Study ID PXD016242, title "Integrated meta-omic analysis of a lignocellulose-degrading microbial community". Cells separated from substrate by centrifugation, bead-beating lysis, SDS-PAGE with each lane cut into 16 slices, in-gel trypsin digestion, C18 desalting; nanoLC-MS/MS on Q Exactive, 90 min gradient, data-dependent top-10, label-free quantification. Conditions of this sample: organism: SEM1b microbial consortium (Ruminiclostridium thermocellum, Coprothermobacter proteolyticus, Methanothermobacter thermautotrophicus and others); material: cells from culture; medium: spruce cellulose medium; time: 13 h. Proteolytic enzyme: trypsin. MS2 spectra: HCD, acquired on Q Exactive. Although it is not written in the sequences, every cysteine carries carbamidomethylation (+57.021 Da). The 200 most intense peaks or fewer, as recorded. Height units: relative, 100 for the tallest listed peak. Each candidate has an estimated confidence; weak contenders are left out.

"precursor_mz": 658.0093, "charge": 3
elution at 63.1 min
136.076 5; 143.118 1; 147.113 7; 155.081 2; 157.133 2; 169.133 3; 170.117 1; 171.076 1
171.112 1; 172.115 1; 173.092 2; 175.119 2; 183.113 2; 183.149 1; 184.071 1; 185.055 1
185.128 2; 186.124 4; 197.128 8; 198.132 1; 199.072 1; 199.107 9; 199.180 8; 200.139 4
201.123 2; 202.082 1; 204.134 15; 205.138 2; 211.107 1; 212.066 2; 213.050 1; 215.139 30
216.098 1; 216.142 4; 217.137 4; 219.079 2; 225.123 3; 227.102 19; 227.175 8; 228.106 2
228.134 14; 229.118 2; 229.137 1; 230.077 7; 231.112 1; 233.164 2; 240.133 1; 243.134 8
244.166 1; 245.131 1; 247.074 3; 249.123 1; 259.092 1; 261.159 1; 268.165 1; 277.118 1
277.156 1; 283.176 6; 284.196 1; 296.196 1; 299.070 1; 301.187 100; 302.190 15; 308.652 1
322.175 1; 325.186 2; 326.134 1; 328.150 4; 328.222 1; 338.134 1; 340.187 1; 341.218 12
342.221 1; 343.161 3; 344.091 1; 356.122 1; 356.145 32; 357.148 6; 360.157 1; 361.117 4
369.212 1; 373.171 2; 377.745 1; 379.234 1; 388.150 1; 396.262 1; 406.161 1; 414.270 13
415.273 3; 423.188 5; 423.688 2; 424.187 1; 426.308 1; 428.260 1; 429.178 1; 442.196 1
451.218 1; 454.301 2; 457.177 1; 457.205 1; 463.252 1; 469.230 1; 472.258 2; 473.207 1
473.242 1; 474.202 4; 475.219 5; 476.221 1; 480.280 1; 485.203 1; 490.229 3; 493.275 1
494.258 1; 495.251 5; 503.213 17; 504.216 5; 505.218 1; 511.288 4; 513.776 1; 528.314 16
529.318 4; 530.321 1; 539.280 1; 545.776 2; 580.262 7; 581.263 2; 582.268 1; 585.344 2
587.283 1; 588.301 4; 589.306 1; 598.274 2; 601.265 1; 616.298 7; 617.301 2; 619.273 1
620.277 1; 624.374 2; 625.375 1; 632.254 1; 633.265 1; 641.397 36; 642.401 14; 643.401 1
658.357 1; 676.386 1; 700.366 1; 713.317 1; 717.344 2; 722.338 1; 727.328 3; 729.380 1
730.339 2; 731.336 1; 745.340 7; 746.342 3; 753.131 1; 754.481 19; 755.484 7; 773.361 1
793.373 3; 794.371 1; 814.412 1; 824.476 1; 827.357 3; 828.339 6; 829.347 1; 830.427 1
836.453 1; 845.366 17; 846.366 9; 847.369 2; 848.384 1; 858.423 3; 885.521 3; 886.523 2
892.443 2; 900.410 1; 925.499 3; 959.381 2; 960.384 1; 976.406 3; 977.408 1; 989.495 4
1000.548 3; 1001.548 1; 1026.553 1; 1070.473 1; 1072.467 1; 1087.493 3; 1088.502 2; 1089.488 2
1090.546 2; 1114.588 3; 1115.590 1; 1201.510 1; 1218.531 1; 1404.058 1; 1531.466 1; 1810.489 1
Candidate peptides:
  ELPEEFLNDMILNLPGK	99%
Mods: none; Formula: C89H142N20O28S; Monoisotopic mass: 1971.0023 Da; Precursor error: +1.9 ppm; Backbone bonds with an ion: 15 of 16; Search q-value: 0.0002; Protein: Citrate synthase (Cthe_3027, A3DJU4); Precursor neutral mass: 1971.006 Da; Order taken from the database: E1-L2
Assignments:
y1 147.113
y2 204.134
y3 301.187
y4 414.270
y5 528.314
y6 641.397
y7 754.481
y7++ 377.745
y8 885.521
y9 1000.548
y10 1114.588
b2 243.134
b3 340.187
b4 469.230
b5 598.274
b6 745.340
b7 858.423
b9 1087.493
b10 1218.531
y2-H2O 186.124
y3-H2O 283.176
y4-H2O 396.262
y5-NH3 511.288
y6-NH3 624.374
b2-H2O 225.123
b3-H2O 322.175
b4-H2O 451.218
b5-H2O 580.262
b6-H2O 727.328
b9-NH3 1070.473
b10-NH3 1201.510
a2 215.139
a6 717.344
a7 830.427
int(PG) 155.081
int(PE-CO) 199.107
int(IL-CO) 199.180
int(LN-CO) 200.139
int(ND-CO) 202.082
int(MI-CO) 217.137
int(DM-CO) 219.079
int(PE) 227.102
int(IL) 227.175
int(LN) 228.134
int(ND) 230.077
int(FL-CO) 233.164
int(MI) 245.131
int(DM) 247.074
int(EF-CO) 249.123
int(EE) 259.092
int(FL) 261.159
int(LPG) 268.165
int(EF) 277.118
int(NLP) 325.186
int(PEE-H2O) 338.134
int(ILN) 341.218
int(LND) 343.161
int(PEE) 356.145
int(DMI) 360.157
int(NDM) 361.117
int(EEF-H2O) 388.150
int(EEF) 406.161
int(ILNL) 454.301
int(MILN) 472.258
int(DMIL) 473.242
int(LNDM) 474.202
int(FLND) 490.229
int(PEEF) 503.213
int(PEEFL) 616.298
int(PEEFLN) 730.339
y2 isotope 205.138
a2 isotope 216.142
int(PE) isotope 228.106
int(LN) isotope 229.137
y3 isotope 302.190
int(ILN) isotope 342.221
int(PEE) isotope 357.148
y4 isotope 415.273
int(PEEF) isotope 504.216
int(PEEF) 2nd isotope 505.218
y5 isotope 529.318
y5 2nd isotope 530.321
b5-H2O isotope 581.263
b5-H2O 2nd isotope 582.268
int(PEEFL) isotope 617.301
y6-NH3 isotope 625.375
y6 isotope 642.401
y6 2nd isotope 643.401
int(PEEFLN) isotope 731.336
b6 isotope 746.342
y7 isotope 755.484
y8 isotope 886.523
y9 isotope 1001.548
b9 isotope 1088.502
y10 isotope 1115.590